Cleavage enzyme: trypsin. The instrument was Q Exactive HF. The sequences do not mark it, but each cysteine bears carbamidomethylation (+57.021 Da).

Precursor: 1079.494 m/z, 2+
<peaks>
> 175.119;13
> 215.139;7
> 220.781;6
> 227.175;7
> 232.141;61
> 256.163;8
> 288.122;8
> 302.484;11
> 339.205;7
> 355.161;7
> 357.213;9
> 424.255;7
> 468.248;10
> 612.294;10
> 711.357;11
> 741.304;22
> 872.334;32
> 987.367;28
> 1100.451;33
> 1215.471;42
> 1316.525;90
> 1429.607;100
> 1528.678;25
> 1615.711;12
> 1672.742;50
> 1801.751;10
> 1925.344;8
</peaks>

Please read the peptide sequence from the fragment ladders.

Precursor m/z 1079.494 at 2+ works out to 2156.973 Da neutral mass.

y ions, from the C-terminus, starting at water plus a proton (19.018):
y1 175.119: +156.101 = R
y2 232.141: +57.022 = G
y 741.304: +509.163 = residues not identified by this step
y 872.334: +131.030 = M
y 987.367: +115.033 = D
y 1100.451: +113.084 = L/I
y 1215.471: +115.020 = D
y 1316.525: +101.054 = T
y 1429.607: +113.082 = L/I
y 1528.678: +99.071 = V
y 1615.711: +87.033 = S
y 1672.742: +57.031 = G
From the last y ion to the intact peptide (MH+): 485.24 = residues not identified by this step

b series from the N-terminal end, starting value H+ (1.007):
b 256.163: +255.156 = a gap (could be R + V, in either order)
b 357.213: +101.050 = T

Between the cleavages of b 357.213 and y 1672.742, by the precursor mass: 129.03 = E

Together the steps give <gap 255.156>TEGSVLTDLDM<gap 509.163>GR, with each open stretch written as its mass. Each L may be isoleucine.

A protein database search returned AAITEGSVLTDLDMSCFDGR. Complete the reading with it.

Gap 255.156 -> AAI (255.158)
Gap 509.163 -> SC(cam)FD (509.158)
The peptide's calculated mass is 2156.972 Da.

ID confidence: 99%
Annotated peaks: {"175.12": "y1", "215.14": "internal IT", "232.14": "y2", "256.16": "b3", "339.21": "b4-H2O", "357.21": "b4", "468.25": "b5-H2O", "612.29": "b7-H2O", "741.30": "y6", "872.33": "y7", "987.37": "y8", "1100.45": "y9", "1215.47": "y10", "1316.53": "y11", "1429.61": "y12", "1528.68": "y13", "1615.71": "y14", "1672.74": "y15"}